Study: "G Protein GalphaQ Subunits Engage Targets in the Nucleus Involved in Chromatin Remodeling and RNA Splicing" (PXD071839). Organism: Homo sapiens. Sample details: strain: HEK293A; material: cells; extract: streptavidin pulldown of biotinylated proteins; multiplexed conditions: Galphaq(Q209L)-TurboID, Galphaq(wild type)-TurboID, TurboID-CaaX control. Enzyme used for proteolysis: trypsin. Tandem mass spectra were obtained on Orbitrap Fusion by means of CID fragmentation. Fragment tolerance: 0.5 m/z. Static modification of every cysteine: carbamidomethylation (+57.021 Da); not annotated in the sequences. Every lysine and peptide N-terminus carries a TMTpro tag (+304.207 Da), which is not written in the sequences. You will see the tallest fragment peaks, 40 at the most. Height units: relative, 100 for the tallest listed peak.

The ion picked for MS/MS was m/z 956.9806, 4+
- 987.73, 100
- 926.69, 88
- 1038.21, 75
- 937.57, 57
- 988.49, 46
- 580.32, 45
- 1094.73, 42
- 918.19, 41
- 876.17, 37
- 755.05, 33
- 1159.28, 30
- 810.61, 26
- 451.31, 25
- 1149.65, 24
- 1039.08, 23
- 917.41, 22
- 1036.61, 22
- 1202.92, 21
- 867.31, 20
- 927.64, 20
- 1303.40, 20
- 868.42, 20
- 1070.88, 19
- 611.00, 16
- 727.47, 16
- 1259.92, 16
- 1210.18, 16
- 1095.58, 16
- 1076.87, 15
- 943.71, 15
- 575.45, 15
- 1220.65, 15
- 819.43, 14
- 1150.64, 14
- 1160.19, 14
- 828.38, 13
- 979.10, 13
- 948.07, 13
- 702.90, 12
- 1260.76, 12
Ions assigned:
y1 +K: 451.31
y2 +E: 580.32
y3 +F: 727.47
y4 +T: 828.38
y15(2+): 987.73
y16(2+) +T: 1038.21
y17(2+) +L: 1094.73
y18(2+) +E: 1159.28
y19(2+) +S: 1202.92
y20(2+) +N: 1259.92
y21(2+) +S: 1303.40
b7: 1036.61
b8 +I: 1149.65
b8(2+): 575.45
b9 +A: 1220.65
b9(2+): 611.00
b12(2+) +SNS: 755.05
b13(2+) +E: 819.43
b14(2+) +L: 876.17
b15(2+) +T: 926.69
b8 13C: 1150.64
Candidates, best first: {"SVNSGTWIASNSELTPSESLATTDDETFEK": "90%"}
Mods: only the fixed ones | Calculated mass: 3823.8773 Da | Mass error: +4.2 ppm | Backbone bonds with an ion: 13 of 29 | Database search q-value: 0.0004 | Species: Homo sapiens | Order not shown by the fragments: S1-W7, P16-E26